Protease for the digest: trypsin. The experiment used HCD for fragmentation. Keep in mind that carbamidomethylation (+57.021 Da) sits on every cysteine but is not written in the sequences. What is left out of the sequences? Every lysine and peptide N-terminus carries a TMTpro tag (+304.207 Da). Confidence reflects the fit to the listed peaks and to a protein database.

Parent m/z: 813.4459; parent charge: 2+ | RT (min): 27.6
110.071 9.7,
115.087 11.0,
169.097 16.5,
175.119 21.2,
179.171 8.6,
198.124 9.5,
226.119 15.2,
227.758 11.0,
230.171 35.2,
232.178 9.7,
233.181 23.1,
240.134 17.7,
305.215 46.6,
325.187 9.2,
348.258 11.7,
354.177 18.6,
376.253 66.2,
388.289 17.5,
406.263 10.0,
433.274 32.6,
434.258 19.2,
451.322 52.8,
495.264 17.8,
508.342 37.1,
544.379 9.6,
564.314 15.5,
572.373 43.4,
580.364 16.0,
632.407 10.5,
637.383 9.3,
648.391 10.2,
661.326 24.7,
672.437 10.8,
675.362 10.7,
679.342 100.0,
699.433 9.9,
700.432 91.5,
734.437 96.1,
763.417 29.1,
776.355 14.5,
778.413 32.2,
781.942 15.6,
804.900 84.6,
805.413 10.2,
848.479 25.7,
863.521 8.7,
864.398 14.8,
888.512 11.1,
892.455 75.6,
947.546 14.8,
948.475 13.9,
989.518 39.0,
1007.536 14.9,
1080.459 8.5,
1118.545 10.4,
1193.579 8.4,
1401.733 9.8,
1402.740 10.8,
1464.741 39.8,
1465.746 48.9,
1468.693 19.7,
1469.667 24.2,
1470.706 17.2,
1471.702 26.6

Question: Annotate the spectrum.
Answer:
- 679.342: b3+
- 734.437: y4+
- 892.455: b5+
- 451.322: y1+
- 305.215: tag ion
- 989.518: b6+
- 508.342: y2+
- 433.274: b1+
- 778.413: b4+
- 848.479: y5+
- 661.326: b3-H2O+
- 564.314: b2+
- 947.546: y6+
- 1118.545: b7+
- 637.383: y3+

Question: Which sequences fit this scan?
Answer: {"QMDVNPEGK": 0.99}

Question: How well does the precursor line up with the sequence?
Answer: m/z (calc) = 813.4443; error = +2.0 ppm.

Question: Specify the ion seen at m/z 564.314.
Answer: The identity of the m/z 564.314 peak is b2+: the first 2 residues (QM), charge 1+.

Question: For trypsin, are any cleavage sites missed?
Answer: None.